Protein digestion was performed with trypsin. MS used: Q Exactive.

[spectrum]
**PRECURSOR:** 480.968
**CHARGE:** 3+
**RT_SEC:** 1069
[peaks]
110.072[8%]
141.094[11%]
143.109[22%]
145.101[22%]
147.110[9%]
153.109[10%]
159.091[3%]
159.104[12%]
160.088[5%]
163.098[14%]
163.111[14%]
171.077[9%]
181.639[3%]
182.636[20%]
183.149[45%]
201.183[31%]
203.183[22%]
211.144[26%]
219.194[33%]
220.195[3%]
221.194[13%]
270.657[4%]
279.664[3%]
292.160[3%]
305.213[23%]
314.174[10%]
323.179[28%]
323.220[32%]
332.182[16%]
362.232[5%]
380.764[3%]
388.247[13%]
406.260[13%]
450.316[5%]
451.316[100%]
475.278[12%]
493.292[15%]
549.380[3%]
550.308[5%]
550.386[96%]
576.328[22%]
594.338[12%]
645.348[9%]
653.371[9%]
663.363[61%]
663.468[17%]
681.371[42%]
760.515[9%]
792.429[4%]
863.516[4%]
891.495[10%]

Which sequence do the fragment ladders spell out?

Precursor m/z = 480.968, charge = 3+, neutral mass = 1439.882 Da.

y ladder as read from the C-terminus, with water plus a proton (19.018) as the base:
y1 451.316: +432.298 = K(+304.21)
y2 550.386: +99.070 = V
y3 663.468: +113.082 = L/I
y4 760.515: +97.047 = P
Delta mass, final y ion to intact peptide (MH+): 680.37 = an unresolved gap

b ladder (N-terminus first), start = proton (1.007):
b1 406.260: +405.253 = T with the terminal +304.21
b2 493.292: +87.032 = S
b3 594.338: +101.046 = T
b4 681.371: +87.033 = S
b6 891.495: +210.124 = a gap consistent with L/I + P
Interval from the last b ion to the full peptide (MH+ less H2O): 531.38 = a gap consistent with K(+304.21) + V

For the matched peptide, (itraq8)-TSTSPIVK(itraq8), the calculated mass is 1439.881 Da. Caveat: nothing in these steps tells L from I.

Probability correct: 99%
Annotation: 183.149 [internal PI-CO]; 211.144 [internal PI]; 305.213 [cleaved tag]; 380.764 [y4++]; 406.260 [b1]; 451.316 [y1]; 475.278 [b2-H2O]; 493.292 [b2]; 550.386 [y2]; 576.328 [b3-H2O]; 594.338 [b3]; 653.371 [a4]; 663.363 [b4-H2O]; 663.468 [y3]; 681.371 [b4]; 760.515 [y4]; 863.516 [a6]; 891.495 [b6]